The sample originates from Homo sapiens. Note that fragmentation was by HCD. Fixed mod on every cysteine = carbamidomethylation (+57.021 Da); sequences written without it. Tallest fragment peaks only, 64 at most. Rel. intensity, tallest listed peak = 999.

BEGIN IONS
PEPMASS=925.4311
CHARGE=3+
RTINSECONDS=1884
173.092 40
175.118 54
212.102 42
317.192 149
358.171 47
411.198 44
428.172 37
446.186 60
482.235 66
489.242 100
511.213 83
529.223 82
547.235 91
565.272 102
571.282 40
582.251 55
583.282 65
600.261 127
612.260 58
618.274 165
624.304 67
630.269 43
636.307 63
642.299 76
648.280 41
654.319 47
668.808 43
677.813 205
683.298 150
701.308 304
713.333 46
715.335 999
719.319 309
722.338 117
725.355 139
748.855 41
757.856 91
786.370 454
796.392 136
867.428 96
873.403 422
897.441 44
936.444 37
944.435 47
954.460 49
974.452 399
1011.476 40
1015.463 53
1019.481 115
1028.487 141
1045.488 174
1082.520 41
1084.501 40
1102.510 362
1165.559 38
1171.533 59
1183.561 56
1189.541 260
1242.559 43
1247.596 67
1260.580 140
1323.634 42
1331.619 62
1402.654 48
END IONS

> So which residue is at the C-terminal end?
Residue: arginine (R).

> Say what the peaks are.
175.118,y1 +R
317.192,y3 +AA
489.242,y5 +GD
715.335,y7 +PE
358.171,y7++
786.370,y8 +A
974.452,y10 +TS
1045.488,y11 +A
1102.510,y12 +G
1189.541,y13 +S
1260.580,y14 +A
1331.619,y15 +A
1402.654,y16 +A
1028.487,y25++
446.186,b5
547.235,b6 +T
618.274,b7 +A
719.319,b8 +T
944.435,b11 +PGA
1015.463,b12 +A
1084.501,y12-H2O
1171.533,y13-H2O
1242.559,y14-H2O
1019.481,y25-H2O++
212.102,b3-H2O
428.172,b5-H2O
529.223,b6-H2O
600.261,b7-H2O
701.308,b8-H2O
173.092,int AT
411.198,int PGAAGG

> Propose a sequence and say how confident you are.
- ASATDTATPGAAGGATAAAASGATSAPEGDAAR, 99%

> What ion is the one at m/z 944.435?
It is b11 at m/z 944.435: the first 11 residues (ASATDTATPGA), charge 1+.

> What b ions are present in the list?
b5, b6, b7, b8, b11 and b12.

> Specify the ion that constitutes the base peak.
m/z: 715.335 | Ion: y7 | Description: the last 7 residues (PEGDAAR), charge 1+